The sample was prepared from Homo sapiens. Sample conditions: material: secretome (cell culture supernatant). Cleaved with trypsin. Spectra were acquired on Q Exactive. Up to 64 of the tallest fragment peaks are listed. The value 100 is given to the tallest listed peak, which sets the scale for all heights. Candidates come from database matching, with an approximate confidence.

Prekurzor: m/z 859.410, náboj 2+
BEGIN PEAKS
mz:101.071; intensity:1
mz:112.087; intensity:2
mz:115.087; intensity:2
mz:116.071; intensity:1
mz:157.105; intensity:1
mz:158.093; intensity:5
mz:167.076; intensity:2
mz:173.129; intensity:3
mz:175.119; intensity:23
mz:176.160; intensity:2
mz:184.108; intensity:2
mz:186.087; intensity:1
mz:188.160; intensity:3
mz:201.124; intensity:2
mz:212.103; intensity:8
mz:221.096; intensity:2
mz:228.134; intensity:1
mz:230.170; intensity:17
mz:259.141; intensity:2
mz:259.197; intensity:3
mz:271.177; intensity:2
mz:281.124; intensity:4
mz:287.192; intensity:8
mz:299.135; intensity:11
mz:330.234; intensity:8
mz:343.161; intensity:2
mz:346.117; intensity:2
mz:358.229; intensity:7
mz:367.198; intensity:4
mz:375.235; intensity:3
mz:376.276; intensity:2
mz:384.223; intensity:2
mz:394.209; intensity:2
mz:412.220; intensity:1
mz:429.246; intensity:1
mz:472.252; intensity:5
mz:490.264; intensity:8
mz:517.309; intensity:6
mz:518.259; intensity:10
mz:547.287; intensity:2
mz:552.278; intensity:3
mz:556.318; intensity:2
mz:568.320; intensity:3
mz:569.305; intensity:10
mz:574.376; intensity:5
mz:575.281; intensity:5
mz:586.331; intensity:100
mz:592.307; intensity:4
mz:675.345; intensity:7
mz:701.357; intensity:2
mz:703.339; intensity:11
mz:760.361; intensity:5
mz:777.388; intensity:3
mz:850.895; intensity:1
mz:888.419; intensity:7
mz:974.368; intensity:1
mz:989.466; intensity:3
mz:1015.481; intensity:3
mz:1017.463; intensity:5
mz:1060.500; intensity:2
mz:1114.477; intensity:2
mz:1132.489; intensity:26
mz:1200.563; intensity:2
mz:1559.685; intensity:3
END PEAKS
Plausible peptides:
1) (tmt)-GAC(cam)GQGQEDPNSLR (99%)
Chemical formula: C65[13C]4H113N22[15N]O26S | Calculated mass: 1716.8052 Da | Share of listed intensity explained: 85% | Bond coverage: 11 of 13 | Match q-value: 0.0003 | Organism: Homo sapiens | Measured neutral mass: 1716.805 Da
Explained peaks:
* 101.071 = Imm-Q
* 112.087 = Imm-R-NH3
* 158.093 = y1-NH3+
* 173.129 = internal-SL-CO
* 175.119 = y1+
* 184.108 = internal-PN-CO
* 186.087 = internal-GQ
* 201.124 = internal-SL
* 212.103 = internal-PN
* 230.170 = whole tag
* 259.197 = a1+
* 271.177 = y2-NH3+
* 281.124 = internal-PNS-H2O
* 287.192 = b1+
* 299.135 = internal-PNS
* 330.234 = a2+
* 346.117 = internal-C(cam)GQ
* 358.229 = b2+
* 375.235 = y3+
* 412.220 = internal-PNSL
* 472.252 = y4-NH3+
* 490.264 = a3+
* 518.259 = b3+
* 547.287 = a4+
* 568.320 = y5-H2O+
* 569.305 = y5-NH3+
* 575.281 = b4+
* 586.331 = y5+
* 675.345 = a5+
* 701.357 = y6+
* 703.339 = b5+
* 760.361 = b6+
* 850.895 = parent-NH3++
* 888.419 = b7+
* 989.466 = a8+
* 1015.481 = y9+
* 1017.463 = b8+
* 1114.477 = b9-H2O+
* 1132.489 = b9+
* 1200.563 = y11+